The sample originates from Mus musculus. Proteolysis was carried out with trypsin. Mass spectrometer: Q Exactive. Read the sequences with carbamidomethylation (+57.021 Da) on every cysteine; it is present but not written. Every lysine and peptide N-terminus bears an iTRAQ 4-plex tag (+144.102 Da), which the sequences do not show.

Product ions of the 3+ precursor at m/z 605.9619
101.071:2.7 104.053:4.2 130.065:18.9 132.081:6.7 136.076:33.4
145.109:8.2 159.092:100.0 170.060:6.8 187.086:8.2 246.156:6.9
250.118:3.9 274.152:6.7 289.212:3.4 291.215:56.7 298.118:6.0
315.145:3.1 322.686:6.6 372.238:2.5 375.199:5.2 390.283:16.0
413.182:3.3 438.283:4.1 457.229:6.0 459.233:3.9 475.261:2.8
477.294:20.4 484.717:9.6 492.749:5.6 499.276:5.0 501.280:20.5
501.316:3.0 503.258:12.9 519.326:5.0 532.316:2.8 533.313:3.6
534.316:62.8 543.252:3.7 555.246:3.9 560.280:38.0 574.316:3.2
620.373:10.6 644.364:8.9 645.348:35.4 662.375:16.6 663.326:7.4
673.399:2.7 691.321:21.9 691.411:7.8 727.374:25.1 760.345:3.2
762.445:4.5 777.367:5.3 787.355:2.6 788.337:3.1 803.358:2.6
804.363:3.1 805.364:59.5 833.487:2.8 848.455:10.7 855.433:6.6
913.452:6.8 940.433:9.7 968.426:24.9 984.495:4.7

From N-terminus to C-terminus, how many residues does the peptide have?
Length: 12 residues.

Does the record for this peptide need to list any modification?
No, none.

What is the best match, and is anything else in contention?
ETQGMNYWQGWK - 0.99

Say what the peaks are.
291.215 [y1], 477.294 [y2], 534.316 [y3], 662.375 [y4], 848.455 [y5], 274.152 [b1], 375.199 [b2], 503.258 [b3], 560.280 [b4], 691.321 [b5], 805.364 [b6], 968.426 [b7], 644.364 [y4-H2O], 645.348 [y4-NH3], 543.252 [b4-NH3], 787.355 [b6-H2O], 788.337 [b6-NH3], 246.156 [a1], 475.261 [a3], 663.326 [a5], 777.367 [a6], 940.433 [a7], 315.145 [internal-WQ], 101.071 [imm. Q], 104.053 [imm. M], 136.076 [imm. Y], 159.092 [imm. W], 145.109 [intact tag]